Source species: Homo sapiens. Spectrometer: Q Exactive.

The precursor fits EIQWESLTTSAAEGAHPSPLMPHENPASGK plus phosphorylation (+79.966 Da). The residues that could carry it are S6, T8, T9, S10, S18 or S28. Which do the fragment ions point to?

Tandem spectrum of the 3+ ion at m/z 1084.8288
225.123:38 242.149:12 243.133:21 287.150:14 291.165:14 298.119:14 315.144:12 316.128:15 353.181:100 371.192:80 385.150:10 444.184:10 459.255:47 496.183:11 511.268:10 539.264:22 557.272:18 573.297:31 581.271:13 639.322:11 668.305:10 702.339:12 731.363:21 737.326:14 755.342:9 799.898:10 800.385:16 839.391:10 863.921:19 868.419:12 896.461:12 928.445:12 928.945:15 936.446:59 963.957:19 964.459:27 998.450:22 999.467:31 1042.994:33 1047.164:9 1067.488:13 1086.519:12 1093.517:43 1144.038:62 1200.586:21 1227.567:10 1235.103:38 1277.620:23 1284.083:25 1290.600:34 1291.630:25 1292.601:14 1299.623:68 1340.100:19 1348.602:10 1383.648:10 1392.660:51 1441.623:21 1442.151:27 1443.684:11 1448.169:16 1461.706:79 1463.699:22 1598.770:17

With the modification at S6, the peptide reads EIQWES(+79.97)LTTSAAEGAHPSPLMPHENPASGK. For y23++ at 1144.038 and y24++ at 1200.586, S6 gives a match and placement on T8 gives none. The signal assigned to y23++ at 1144.038 and y24++ at 1200.586 is compatible with S6 and not with T9. y21++ at 1042.994, y23++ at 1144.038 and y24++ at 1200.586 can be matched with the modification on S6, but not with it on S10.

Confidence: firm, 98%
Fragment assignments:
291.165,y3
459.255,y5
573.297,y6
287.150,y6++
702.339,y7
839.391,y8
936.446,y9
1067.488,y10
1277.620,y12
639.322,y12++
1461.706,y14
731.363,y14++
1598.770,y15
799.898,y15++
863.921,y17++
928.445,y18++
963.957,y19++
999.467,y20++
1042.994,y21++
1144.038,y23++
1200.586,y24++
1284.083,y25++
1348.602,y26++
1441.623,y27++
243.133,b2
371.192,b3
557.272,b4
1443.684,y14-H2O
1235.103,y25-H3PO4++
1340.100,y26-NH3++
1392.660,y27-H3PO4++
225.123,b2-H2O
353.181,b3-H2O
539.264,b4-H2O
668.305,b5-H2O
755.342,b6-H3PO4
868.419,b7-H3PO4
1299.623,b12-H3PO4
242.149,int IQ
298.119,int WE-H2O
315.144,int QW
316.128,int WE
444.184,int QWE
928.945,y18++ iso1
964.459,y19++ iso1